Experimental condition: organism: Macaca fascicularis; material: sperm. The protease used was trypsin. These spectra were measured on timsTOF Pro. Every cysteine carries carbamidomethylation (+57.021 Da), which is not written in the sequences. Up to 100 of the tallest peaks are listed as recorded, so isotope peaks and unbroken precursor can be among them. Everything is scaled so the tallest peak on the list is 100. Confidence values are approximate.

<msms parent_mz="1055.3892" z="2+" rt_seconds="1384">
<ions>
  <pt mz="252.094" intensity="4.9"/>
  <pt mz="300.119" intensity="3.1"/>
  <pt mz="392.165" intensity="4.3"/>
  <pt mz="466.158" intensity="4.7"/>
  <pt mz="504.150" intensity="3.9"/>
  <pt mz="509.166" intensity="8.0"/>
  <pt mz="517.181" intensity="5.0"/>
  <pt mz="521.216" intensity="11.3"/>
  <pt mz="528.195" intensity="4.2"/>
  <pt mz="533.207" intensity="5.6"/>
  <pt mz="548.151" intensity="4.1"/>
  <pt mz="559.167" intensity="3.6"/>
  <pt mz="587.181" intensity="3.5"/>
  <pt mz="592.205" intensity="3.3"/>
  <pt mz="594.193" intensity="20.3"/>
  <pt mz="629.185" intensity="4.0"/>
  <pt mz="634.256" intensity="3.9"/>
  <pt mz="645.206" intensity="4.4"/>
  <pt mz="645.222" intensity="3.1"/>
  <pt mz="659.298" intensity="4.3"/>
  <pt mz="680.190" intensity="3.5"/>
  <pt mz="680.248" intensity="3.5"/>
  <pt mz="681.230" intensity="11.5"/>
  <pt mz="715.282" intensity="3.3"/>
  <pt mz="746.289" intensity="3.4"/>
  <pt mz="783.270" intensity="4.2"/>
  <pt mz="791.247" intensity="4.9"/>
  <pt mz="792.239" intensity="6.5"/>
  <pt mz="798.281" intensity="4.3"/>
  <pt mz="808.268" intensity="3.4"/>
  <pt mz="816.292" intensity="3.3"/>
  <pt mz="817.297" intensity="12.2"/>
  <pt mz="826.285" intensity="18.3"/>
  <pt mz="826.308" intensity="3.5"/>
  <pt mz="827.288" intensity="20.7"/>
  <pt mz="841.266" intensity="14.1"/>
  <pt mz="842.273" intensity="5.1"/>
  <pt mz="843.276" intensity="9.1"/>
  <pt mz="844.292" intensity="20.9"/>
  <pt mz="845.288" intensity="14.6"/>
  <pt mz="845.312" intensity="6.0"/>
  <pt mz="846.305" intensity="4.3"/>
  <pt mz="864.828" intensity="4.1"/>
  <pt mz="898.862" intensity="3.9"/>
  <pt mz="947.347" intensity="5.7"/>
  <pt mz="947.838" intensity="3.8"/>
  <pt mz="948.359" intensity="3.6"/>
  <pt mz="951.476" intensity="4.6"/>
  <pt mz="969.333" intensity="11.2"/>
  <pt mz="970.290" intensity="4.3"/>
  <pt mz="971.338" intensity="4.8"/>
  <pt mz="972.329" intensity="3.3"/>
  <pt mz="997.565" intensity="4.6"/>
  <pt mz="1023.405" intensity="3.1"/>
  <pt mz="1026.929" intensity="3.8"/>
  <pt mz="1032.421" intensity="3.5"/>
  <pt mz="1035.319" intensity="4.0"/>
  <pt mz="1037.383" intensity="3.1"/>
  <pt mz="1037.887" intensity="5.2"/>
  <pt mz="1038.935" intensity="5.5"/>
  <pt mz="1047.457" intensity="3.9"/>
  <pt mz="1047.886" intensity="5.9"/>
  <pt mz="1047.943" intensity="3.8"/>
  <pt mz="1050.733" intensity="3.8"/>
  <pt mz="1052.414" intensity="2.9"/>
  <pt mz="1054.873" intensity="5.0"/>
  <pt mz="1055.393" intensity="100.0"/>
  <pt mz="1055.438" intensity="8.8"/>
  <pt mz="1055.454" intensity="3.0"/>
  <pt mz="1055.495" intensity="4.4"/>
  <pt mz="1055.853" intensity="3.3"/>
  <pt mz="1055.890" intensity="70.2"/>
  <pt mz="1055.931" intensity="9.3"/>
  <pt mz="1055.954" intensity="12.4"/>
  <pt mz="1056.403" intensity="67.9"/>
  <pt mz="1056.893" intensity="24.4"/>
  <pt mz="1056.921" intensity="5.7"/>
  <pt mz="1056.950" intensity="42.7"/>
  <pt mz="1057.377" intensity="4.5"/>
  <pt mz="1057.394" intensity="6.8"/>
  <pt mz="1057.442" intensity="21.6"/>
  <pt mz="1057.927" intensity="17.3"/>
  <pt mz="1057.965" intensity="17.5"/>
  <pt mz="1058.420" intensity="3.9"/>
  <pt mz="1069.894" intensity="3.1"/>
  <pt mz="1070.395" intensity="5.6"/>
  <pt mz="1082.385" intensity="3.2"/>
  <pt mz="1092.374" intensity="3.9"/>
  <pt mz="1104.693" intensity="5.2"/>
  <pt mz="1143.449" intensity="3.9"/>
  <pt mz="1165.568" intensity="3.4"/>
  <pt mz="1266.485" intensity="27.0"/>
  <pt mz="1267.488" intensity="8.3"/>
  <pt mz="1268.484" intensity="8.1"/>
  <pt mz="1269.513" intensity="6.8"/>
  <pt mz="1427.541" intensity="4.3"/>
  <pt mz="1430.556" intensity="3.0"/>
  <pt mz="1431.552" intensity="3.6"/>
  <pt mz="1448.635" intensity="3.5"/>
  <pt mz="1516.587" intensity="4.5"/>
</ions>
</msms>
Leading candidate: DTTM[Oxidation]ESYPSLQCCEGCR, probability 99%
Elemental formula: C81H128N24O34S4
Mass error: -12.8 ppm
Share of listed intensity explained: 34%
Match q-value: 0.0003
Precursor neutral mass: 2108.764 Da
Order not shown by the fragments: D1-T2, T3-E5, P8-S9, G15-R17
Assigned peaks: 1055.393 (precursor(2+)), 1266.485 (y10), 844.292 (b7), 594.193 (b5), 826.285 (b7-18), 845.288 (b7 iso1), 841.266 (y6), 681.230 (b6), 521.216 (y4), 969.333 (y7), 1267.488 (y10 iso1), 1268.484 (y10 iso2), 1269.513 (b11), 947.347 (y15(2+)), 533.207 (y8-17(2+)), 842.273 (y6 iso1), 1516.587 (y12), 392.165 (y3), 746.289 (PSLQCC internal), 715.282 (y11(2+)), 1082.385 (y8), 300.119 (b3-18)